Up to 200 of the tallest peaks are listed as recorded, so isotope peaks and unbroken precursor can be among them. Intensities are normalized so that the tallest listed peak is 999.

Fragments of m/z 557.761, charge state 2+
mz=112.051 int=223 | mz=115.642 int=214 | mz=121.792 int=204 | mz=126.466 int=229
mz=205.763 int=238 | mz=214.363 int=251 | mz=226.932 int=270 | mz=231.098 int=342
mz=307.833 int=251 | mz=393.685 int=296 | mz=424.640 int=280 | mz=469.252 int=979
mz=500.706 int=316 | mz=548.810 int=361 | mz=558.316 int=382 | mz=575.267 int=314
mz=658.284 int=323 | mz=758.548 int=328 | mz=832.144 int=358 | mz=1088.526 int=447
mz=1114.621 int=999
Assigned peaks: none
Top candidate: no confident match
Precursor neutral mass: 1113.507 Da

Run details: In terms of species, the sample is from Homo sapiens. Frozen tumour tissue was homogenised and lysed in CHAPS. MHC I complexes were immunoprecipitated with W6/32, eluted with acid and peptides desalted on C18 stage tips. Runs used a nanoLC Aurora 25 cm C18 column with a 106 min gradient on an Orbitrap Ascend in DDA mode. Which protease was used? None; the peptides were measured undigested. Measurements were performed with Orbitrap Ascend as the instrument.